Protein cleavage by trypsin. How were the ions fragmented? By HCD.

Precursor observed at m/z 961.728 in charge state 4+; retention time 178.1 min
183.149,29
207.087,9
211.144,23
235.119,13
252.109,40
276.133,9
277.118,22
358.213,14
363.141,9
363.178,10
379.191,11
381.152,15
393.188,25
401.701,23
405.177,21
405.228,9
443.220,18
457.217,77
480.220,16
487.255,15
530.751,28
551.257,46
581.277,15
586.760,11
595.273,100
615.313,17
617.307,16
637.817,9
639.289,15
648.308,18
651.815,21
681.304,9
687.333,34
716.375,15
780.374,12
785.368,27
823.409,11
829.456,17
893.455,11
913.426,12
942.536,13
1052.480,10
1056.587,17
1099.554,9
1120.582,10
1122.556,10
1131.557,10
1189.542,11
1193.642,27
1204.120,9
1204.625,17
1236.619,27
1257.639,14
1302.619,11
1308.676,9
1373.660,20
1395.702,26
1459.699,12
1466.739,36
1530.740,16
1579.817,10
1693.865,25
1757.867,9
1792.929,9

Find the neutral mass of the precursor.
Computed: 3842.883 Da. Method: (m/z − 1.00728) × 4.

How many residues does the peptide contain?
The peptide is 33 residues long.

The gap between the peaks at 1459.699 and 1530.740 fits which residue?
A gap of 71.041 fits alanine (A), residue mass 71.037.

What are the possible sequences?
HNEVAPHQFEIAPIFEQVNLASDHNLLVM[Oxidation]EVMR
Estimated probability: 95%

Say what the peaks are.
183.149 (int PI-CO), 211.144 (int PI), 235.119 (int PH), 252.109 (b2+), 276.133 (b5++), 277.118 (int FE), 358.213 (int PIF), 363.141 (b3-H2O+), 363.178 (int PHQ), 381.152 (b3+), 393.188 (b7++), 405.177 (int QFE), 405.228 (y3+), 457.217 (b8++), 480.220 (b4+), 487.255 (int PIFE), 530.751 (b9++), 551.257 (b5+), 586.760 (b10-NH3++), 595.273 (b10++), 615.313 (int PIFEQ), 617.307 (y5-CH4SO+), 639.289 (int PHQFE), 648.308 (b6+), 651.815 (b11++), 681.304 (y5+), 687.333 (b12++), 716.375 (y6-CH4SO+), 780.374 (y6+), 785.368 (b7+), 829.456 (y7-CH4SO+), 893.455 (y7+), 913.426 (b8+), 1056.587 (y9-CH4SO+), 1120.582 (y9+), 1189.542 (b10+), 1193.642 (y10-CH4SO+), 1236.619 (b22++), 1257.639 (y10+), 1302.619 (b11+), 1308.676 (y11-CH4SO+), 1373.660 (b12+), 1395.702 (y12-CH4SO+), 1459.699 (y12+), 1466.739 (y13-CH4SO+), 1530.740 (y13+), 1579.817 (y14-CH4SO+), 1693.865 (y15-CH4SO+), 1757.867 (y15+), 1792.929 (y16-CH4SO+)

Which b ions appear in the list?
b2, b3, b4, b5, b6, b7, b8, b9, b10, b11, b12 and b22.

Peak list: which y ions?
y3, y5, y6, y7, y9, y10, y12, y13 and y15.

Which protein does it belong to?
Glutamine synthetase (glnA, Q8KCK4), residues 271 to 303.